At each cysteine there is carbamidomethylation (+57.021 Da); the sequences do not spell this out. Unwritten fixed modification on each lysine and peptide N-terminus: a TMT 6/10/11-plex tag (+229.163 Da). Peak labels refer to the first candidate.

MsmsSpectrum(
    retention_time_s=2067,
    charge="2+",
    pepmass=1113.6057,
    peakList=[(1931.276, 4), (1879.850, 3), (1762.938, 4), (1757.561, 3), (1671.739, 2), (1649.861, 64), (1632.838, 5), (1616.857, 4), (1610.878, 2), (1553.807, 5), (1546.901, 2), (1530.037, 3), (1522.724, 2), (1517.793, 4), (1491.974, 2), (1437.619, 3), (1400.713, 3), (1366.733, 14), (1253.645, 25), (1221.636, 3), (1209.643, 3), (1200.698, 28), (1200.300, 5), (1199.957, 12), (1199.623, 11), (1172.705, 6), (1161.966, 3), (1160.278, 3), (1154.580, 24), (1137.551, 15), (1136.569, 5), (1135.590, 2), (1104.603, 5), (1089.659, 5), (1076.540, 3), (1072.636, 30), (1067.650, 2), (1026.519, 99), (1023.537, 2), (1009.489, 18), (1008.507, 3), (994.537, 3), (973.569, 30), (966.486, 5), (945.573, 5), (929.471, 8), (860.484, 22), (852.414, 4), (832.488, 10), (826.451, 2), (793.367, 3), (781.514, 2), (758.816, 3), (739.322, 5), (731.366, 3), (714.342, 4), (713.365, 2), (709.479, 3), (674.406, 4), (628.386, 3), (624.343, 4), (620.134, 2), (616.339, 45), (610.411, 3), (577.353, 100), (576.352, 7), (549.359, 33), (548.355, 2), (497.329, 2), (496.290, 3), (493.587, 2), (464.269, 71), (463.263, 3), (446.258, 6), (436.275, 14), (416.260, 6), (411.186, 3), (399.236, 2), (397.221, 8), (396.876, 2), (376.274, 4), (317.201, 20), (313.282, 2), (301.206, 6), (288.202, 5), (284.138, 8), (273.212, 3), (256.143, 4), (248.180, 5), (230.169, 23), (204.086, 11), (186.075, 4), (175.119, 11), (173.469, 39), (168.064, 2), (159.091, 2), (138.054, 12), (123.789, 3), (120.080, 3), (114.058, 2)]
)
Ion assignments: 120.080 = Imm-F | 159.091 = Imm-W | 175.119 = y1 | 230.169 = intact tag | 256.143 = internal PW-CO | 284.138 = internal PW | 288.202 = y2 | 317.201 = b1 | 397.221 = internal LPW | 399.236 = y3-NH3 | 411.186 = internal PPTD | 416.260 = y3 | 436.275 = a2 | 446.258 = b2-H2O | 464.269 = b2 | 496.290 = internal PWLV | 549.359 = a3 | 577.353 = b3 | 616.339 = y5 | 674.406 = b4 | 714.342 = y6-NH3 | 731.366 = y6 | 832.488 = a5 | 860.484 = b5 | 929.471 = y8 | 945.573 = a6 | 973.569 = b6 | 1008.507 = y9-H2O | 1009.489 = y9-NH3 | 1026.519 = y9 | 1072.636 = b7 | 1104.603 = precursor-H2O^2 | 1136.569 = y10-H2O | 1137.551 = y10-NH3 | 1154.580 = y10 | 1172.705 = a8 | 1200.698 = b8 | 1253.645 = y11 | 1366.733 = y12 | 1610.878 = b12 | 1632.838 = y14-NH3 | 1649.861 = y14 | 1762.938 = y15
Top candidate: SFLPWLVQPPTDAEQLR (confidence 0.99)
Modifications: only the fixed ones
Monoisotopic mass: 2225.2047 Da
Precursor mass error: -3.5 ppm
Intensity explained: 76%
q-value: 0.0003
From protein: Eliminates the production of nonsense-containing-like protein (CTHT_0062910, G0SE91)
Position in protein: 218-234
Taxon: Chaetomium thermophilum
Order not shown by the fragments: P10-T11, A13-E14
Apparently also in the isolation window: APVLVFAGLSPITQEGELR, charge 2, m/z 1113.63; its peaks: 497.329 = b3 | 610.411 = b4 | 709.479 = b5 | 1517.793 = y14 | 1616.857 = y15

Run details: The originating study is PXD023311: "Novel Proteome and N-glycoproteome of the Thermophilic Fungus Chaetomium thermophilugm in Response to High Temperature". Sample species: Thermochaetoides thermophila. Sample conditions: strain: CGMCC 3.17990; material: mycelium; medium: CCM medium; time: 3 days growth; temperature: 30, 50 and 55 °C mixed in one TMT set; fraction: 18. Proteolytic enzyme: trypsin. Fragmentation by HCD; spectra measured on Q Exactive Plus.